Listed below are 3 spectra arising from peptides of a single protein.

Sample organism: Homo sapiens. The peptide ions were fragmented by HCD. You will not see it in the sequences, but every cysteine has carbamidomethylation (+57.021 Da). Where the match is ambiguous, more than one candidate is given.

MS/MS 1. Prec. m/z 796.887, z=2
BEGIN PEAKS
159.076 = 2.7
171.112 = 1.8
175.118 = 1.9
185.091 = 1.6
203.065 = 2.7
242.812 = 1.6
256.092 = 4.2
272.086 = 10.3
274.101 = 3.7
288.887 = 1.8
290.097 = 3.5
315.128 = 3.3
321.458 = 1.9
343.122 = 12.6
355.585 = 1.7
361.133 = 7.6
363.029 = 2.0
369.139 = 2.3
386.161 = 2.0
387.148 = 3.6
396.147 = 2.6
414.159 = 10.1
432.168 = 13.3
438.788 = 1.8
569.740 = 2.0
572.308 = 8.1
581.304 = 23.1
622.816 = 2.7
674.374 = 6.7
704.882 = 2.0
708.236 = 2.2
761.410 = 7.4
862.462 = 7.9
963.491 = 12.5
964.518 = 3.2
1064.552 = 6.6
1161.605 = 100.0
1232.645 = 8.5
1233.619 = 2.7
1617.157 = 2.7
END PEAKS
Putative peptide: SDSAAPTTTSGTVLER
How sure: 99%
Fragment ions: internal-SA (159.076); y1+ (175.118); b2+ (203.065); internal-DSA-H2O (256.092); b3-H2O+ (272.086); internal-DSA (274.101); b3+ (290.097); b4-H2O+ (343.122); b4+ (361.133); b5-H2O+ (414.159); b5+ (432.168); y11-H2O++ (572.308); y11++ (581.304); y6+ (674.374); y7+ (761.410); y8+ (862.462); y9+ (963.491); y10+ (1064.552); y11+ (1161.605); y12+ (1232.645)

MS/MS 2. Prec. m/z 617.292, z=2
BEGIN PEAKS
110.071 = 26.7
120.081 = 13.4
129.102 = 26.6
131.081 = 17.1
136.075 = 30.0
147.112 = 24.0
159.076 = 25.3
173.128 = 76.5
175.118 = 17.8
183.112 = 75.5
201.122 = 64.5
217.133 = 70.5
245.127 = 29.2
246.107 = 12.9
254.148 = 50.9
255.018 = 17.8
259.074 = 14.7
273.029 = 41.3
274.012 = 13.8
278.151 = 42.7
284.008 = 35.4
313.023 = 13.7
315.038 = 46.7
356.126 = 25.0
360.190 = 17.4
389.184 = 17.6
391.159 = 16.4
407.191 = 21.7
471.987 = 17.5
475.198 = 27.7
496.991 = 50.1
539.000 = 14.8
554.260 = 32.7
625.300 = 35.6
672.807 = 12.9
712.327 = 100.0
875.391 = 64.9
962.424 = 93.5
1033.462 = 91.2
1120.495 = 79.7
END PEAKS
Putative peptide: LSASYSAFEMK
How sure: 99%
Fragment ions: immonium F (120.081); y1-H2O+ (129.102); internal-SA-CO (131.081); immonium Y (136.075); y1+ (147.112); internal-SA (159.076); a2+ (173.128); b2-H2O+ (183.112); b2+ (201.122); internal-SAS (246.107); b3-H2O+ (254.148); y2+ (278.151); y3-H2O+ (389.184); y3+ (407.191); y4+ (554.260); y5+ (625.300); y6+ (712.327); y7+ (875.391); y8+ (962.424); y9+ (1033.462); y10+ (1120.495)

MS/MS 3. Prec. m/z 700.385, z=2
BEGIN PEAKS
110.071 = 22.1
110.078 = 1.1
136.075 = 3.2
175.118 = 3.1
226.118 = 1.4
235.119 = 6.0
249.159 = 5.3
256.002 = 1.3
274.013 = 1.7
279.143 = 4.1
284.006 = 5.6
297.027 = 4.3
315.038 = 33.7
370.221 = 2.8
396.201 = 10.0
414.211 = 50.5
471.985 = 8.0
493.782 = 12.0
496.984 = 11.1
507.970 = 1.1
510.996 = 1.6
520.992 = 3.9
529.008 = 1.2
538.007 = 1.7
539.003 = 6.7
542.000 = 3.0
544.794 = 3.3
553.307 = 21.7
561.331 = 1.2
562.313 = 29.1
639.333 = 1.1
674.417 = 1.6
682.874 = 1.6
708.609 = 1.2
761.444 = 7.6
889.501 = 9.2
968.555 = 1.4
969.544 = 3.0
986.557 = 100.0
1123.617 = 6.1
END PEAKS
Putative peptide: YIHPQSLSVLSR
How sure: 99%
Fragment ions: immonium H (110.071); immonium Y (136.075); y1+ (175.118); internal-PQ (226.118); internal-HP (235.119); a2+ (249.159); b3-H2O+ (396.201); b3+ (414.211); y9++ (493.782); y10-H2O++ (553.307); y5+ (561.331); y10++ (562.313); y6+ (674.417); y7+ (761.444); y8+ (889.501); y9-H2O+ (968.555); y9-NH3+ (969.544); y9+ (986.557); y10+ (1123.617)

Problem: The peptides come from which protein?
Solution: E3 ubiquitin-protein ligase UBR4 (UBR4, Q5T4S7).